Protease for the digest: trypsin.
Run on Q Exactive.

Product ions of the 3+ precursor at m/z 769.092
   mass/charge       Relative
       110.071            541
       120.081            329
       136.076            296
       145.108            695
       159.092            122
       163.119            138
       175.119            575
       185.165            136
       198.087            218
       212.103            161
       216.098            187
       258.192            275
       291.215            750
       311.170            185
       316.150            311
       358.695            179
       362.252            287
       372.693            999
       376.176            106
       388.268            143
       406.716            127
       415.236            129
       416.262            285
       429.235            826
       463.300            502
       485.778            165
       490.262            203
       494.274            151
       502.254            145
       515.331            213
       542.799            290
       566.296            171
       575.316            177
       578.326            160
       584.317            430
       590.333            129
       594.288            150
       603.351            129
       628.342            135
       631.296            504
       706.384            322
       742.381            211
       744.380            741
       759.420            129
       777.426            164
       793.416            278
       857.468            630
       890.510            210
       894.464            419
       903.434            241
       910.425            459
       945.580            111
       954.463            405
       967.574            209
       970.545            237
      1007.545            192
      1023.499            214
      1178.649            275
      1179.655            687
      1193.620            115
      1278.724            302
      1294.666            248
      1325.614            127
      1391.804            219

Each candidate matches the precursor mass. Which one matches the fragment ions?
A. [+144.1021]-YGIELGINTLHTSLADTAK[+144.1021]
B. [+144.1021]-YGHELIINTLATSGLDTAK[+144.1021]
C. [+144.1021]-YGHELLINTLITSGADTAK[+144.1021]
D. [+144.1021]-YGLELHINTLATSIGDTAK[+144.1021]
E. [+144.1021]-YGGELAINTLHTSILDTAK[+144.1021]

C fits best. Count of matched b and y ions: 6 for A, 15 for B, 18 for C, 10 for D and 4 for E.

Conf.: confident
Fragment matches:
| m/z | ion |
|---|---|
| 110.071 | imm(H) |
| 136.076 | imm(Y) |
| 145.108 | intact tag |
| 198.087 | internal-NT-H2O |
| 216.098 | internal-NT |
| 291.215 | y1 |
| 316.150 | b4++ |
| 362.252 | y2 |
| 372.693 | b5++ |
| 429.235 | b6++ |
| 463.300 | y3 |
| 485.778 | b7++ |
| 502.254 | b3 |
| 542.799 | b8++ |
| 578.326 | y4 |
| 584.317 | b9-H2O++ |
| 631.296 | b4 |
| 706.384 | y6 |
| 744.380 | b5 |
| 793.416 | y7 |
| 857.468 | b6 |
| 894.464 | y8 |
| 970.545 | b7 |
| 1007.545 | y9 |